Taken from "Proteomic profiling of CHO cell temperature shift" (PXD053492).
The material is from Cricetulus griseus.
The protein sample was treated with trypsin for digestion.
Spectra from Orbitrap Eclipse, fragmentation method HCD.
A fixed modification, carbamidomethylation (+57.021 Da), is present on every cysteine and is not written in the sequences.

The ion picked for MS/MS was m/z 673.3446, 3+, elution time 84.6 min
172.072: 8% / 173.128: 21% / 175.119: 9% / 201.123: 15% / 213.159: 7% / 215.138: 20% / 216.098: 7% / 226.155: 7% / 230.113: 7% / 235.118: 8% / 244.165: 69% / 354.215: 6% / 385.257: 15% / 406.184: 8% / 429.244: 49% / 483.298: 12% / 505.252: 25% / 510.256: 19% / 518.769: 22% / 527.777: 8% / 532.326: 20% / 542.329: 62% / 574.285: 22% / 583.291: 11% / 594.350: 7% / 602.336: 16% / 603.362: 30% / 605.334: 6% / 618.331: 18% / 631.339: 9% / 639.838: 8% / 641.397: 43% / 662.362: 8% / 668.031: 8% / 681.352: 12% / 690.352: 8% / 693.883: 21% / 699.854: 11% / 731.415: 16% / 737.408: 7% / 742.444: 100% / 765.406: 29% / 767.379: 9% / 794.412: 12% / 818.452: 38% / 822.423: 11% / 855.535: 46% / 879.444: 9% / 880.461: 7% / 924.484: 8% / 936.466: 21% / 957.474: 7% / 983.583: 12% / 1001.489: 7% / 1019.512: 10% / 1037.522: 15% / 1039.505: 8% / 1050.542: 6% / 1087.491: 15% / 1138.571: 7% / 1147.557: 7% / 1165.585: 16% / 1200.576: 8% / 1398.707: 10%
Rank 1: DKTLEGPDSSGISQAFPLR
Est. probability: 0.90
Runners-up: -
Mods: none | Error: +0.2 ppm | Share of listed intensity explained: 14% | Bonds covered: 7 of 18 | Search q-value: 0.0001 | Order not shown by the fragments: D1-G11, P17-L18
Fragment annotation:
ion	m/z
y7	818.452
y5	603.362
y4	532.326
y6	731.415
b11	1087.491
y3	385.257
y17-NH3²⁺	879.444
y1	175.119
b12	1200.576
Probably co-isolated: HWGSSVLLVDLTHEEAPK/3 at m/z 673.35, with y2 244.165, b7 767.379, y8 924.484, y9 1039.505, y10 1138.571